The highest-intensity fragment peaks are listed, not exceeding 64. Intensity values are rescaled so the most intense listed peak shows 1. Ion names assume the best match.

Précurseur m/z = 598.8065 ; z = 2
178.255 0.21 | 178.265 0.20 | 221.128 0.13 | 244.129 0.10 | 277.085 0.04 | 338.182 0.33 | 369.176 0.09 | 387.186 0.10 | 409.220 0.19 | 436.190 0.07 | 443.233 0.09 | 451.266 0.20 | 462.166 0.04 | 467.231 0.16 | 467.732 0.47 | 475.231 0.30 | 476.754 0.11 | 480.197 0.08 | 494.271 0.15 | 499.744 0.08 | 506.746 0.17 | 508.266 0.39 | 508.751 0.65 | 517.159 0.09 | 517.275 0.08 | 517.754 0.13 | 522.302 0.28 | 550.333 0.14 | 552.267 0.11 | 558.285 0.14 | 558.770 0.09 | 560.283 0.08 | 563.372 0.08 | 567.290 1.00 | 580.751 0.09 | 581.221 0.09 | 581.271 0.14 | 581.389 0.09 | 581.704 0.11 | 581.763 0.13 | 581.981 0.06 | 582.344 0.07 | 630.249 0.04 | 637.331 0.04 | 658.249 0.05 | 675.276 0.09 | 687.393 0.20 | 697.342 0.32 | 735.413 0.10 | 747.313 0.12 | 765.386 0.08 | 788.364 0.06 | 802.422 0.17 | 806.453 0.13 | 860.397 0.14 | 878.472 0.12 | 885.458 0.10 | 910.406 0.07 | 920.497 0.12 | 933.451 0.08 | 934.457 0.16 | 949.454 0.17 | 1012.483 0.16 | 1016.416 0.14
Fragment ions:
- 508.27: b9(2+)
- 697.34: y5
- 506.75: y8(2+)
- 1012.48: y8
- 878.47: b8
- 387.19: b4
- 369.18: b4-H2O
- 560.28: y4
- 765.39: b7
- 637.33: b6
Top hit: AIDSIHQLHY, firm
Modified residues: none
Monoisotopic mass: 1195.5986 Da
Precursor error: -0.1 ppm
Intensity explained: 15%
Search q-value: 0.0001
Measured neutral mass: 1195.598 Da
Stretches of unproven order: A1-I2, D3-S4
Probable co-eluting peptide: TFM[Oxidation]DHVLRY, 2+, precursor 599.29. Ions: y2 338.18, y3 451.27, y4 550.33, y5 687.39, b6 747.31, y6 802.42, b7 860.40, y7 949.45

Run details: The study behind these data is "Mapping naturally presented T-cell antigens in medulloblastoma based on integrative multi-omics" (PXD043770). Sample organism: Homo sapiens. The sample: material: brain tumor tissue; clinical group: medulloblastoma; extract: HLA class I immunoprecipitation (W6/32). No enzymatic digestion preceded the measurement of these peptides. The spectra come from Orbitrap Fusion Lumos, and fragmentation was by CID.